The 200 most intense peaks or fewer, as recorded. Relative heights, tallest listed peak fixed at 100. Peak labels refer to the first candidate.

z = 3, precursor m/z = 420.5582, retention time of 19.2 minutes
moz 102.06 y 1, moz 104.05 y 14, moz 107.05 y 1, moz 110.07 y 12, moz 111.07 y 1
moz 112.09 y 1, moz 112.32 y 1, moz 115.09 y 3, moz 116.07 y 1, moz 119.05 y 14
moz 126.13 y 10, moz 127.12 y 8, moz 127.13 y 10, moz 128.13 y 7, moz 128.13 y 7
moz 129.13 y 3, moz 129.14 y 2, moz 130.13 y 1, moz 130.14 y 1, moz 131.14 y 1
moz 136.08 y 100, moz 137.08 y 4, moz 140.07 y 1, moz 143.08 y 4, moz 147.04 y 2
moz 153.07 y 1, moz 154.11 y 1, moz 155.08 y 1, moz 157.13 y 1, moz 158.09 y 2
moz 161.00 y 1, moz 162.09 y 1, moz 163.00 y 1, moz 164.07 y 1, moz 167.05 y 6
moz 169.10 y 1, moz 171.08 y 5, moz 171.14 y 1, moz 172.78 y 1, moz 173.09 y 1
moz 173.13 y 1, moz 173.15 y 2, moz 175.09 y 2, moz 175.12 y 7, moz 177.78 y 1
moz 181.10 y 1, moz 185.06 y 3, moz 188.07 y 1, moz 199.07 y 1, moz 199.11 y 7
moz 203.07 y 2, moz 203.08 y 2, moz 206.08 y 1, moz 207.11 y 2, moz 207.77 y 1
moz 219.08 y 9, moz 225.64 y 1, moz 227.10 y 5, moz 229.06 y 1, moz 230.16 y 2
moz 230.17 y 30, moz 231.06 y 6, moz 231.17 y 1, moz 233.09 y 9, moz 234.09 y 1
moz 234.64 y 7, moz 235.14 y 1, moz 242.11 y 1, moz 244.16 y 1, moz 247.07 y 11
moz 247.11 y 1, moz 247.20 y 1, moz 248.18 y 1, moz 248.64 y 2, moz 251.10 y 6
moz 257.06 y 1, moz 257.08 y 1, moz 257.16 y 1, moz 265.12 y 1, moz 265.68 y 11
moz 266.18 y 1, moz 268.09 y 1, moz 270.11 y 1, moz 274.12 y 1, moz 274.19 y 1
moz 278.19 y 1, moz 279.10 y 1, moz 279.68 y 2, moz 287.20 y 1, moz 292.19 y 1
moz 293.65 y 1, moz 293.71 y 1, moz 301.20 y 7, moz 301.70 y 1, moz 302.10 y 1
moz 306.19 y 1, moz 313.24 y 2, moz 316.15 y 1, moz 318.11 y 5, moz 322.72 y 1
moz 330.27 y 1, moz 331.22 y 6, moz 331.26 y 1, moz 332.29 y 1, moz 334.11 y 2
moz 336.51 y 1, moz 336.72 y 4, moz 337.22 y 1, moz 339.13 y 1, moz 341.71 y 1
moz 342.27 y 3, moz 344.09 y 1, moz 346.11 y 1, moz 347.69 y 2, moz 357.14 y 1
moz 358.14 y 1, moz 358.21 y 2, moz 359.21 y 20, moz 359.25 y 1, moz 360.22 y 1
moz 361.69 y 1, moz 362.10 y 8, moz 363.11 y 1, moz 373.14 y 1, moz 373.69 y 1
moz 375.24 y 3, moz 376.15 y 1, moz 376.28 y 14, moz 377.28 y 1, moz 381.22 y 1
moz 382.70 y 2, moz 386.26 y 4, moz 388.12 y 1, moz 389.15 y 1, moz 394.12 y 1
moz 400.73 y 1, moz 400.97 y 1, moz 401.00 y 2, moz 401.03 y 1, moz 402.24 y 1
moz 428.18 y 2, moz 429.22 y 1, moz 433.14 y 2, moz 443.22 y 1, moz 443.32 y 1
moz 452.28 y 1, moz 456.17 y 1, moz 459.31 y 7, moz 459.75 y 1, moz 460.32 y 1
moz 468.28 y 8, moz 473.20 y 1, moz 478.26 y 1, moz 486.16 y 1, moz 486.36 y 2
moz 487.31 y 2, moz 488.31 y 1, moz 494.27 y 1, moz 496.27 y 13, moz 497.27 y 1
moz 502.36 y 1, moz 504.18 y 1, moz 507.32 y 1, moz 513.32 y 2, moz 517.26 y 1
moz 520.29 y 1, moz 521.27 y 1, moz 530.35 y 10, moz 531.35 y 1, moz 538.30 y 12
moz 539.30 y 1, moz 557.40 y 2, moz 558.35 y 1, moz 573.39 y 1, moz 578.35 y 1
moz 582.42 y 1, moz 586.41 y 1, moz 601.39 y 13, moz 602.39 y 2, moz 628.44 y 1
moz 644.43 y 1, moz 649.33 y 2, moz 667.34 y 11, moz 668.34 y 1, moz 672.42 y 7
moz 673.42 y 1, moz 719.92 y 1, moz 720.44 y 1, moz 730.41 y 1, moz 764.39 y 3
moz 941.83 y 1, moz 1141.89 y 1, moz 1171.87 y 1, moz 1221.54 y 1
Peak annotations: 175.12 is y1, 274.19 is y2, 375.24 is y3, 538.30 is y4, 667.34 is y5, 764.39 is y6, 382.70 is y6^2, 359.21 is b1, 496.27 is b2, 248.64 is b2^2, 361.69 is b4^2, 443.22 is b5^2, 158.09 is y1-17, 257.16 is y2-17, 358.21 is y3-17, 520.29 is y4-18, 521.27 is y4-17, 649.33 is y5-18, 373.69 is y6-18^2, 478.26 is b2-18, 331.22 is a1, 468.28 is a2, 199.11 is internal PE-28, 227.10 is internal PE, 247.11 is internal YT-18, 265.12 is internal YT, 102.06 is imm. E, 110.07 is imm. H, 112.09 is imm. R-17, 136.08 is imm. Y, 230.17 is tag ion, 126.13 is tag reporter, 127.12 is tag reporter, 127.13 is tag reporter, 128.13 is tag reporter, 128.13 is tag reporter, 129.13 is tag reporter, 129.14 is tag reporter, 130.13 is tag reporter, 130.14 is tag reporter, 131.14 is tag reporter, 111.07 is imm. H iso1, 137.08 is imm. Y iso1, 231.17 is tag ion iso1, 360.22 is b1 iso1, 497.27 is b2 iso1, 539.30 is y4 iso1, 668.34 is y5 iso1
Call: [TMT6plex]-EHPEYTVR, near certain, 99%
Modifications: a TMT 6/10/11-plex tag on the N-terminus; Elemental formula: C53[13C]4H87N14[15N]O17; Precursor error: +1.5 ppm; Explained intensity: 52%

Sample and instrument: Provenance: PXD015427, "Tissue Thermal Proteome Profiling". This one is from Rattus norvegicus. The digesting enzyme was trypsin. Spectra from Q Exactive, fragmentation method HCD.